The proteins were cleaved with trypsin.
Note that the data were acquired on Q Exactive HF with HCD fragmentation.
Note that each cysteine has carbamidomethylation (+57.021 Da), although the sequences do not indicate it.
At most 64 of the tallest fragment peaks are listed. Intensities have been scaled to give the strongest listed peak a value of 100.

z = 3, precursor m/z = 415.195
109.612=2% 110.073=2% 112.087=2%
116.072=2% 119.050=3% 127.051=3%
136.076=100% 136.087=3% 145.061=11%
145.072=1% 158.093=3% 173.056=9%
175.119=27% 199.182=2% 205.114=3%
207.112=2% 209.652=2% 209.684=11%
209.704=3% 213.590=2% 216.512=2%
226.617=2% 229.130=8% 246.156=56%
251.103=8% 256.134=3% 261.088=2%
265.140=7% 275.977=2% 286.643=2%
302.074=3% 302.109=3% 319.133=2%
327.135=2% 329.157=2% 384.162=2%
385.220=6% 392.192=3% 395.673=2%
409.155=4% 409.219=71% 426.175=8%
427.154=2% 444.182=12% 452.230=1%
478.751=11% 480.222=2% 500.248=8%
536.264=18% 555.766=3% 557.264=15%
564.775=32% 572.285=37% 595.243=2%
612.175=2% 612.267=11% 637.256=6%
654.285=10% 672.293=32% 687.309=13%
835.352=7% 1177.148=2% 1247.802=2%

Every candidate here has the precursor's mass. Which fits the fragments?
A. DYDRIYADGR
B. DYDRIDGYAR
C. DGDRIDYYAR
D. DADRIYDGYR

Answer: C (DGDRIDYYAR). In terms of matched b and y ions, the counts are 2 for A, 6 for B, 15 for C and 2 for D.

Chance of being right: 99%
Fragment annotation: y1 (175.119), y2 (246.156), y3 (409.219), y3^2 (205.114), y4 (572.285), y4^2 (286.643), y5 (687.309), y7^2 (478.751), y8^2 (536.264), y9^2 (564.775), b2 (173.056), b4 (444.182), b5 (557.264), b6 (672.293), b7 (835.352), y1-NH3 (158.093), y2-NH3 (229.130), y3-NH3 (392.192), y9-H2O^2 (555.766), b4-H2O (426.175), b4-NH3 (427.154), b4-H2O^2 (213.590), b6-H2O (654.285), a2 (145.061), internal YY (327.135), internal GDR (329.157), internal DRI (385.220), internal DRID (500.248), imm R-NH3 (112.087), imm Y (136.076)